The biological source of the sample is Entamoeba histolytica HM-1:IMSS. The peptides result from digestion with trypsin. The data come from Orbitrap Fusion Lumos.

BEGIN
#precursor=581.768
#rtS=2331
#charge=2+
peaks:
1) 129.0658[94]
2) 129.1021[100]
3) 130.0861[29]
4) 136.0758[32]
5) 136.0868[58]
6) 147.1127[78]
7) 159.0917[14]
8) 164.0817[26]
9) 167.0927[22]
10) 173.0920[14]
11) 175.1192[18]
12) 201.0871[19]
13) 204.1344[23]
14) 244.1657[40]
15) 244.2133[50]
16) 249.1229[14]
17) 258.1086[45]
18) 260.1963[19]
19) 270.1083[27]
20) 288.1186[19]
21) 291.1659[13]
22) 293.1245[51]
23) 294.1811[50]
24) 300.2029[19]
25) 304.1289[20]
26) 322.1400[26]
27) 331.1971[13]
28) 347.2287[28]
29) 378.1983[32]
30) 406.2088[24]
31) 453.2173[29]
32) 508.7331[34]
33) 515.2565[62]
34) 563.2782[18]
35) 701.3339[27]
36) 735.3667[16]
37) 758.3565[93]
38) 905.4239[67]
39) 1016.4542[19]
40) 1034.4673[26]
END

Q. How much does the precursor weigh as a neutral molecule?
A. 1161.521 Da, obtained as 2 × (m/z − 1.00728).

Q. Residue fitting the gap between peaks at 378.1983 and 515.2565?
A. For a gap of 137.0582, the match is histidine (H), with residue mass 137.0589.

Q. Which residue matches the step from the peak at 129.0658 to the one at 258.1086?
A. Measured gap 129.0428 versus residue mass 129.0426: a match to glutamate (E).

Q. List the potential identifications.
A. GAEFGWHSSGK [0.99]

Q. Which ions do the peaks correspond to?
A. 129.0658 b2, 129.1021 y1-H2O, 130.0861 y1-NH3, 147.1127 y1, 159.0917 imm W, 173.0920 int(AE-CO), 201.0871 int(AE), 204.1344 y2, 258.1086 b3, 291.1659 y3, 378.1983 y4, 453.2173 y8++, 508.7331 y9-H2O++, 515.2565 y5, 701.3339 y6, 758.3565 y7, 905.4239 y8, 1016.4542 y9-H2O, 1034.4673 y9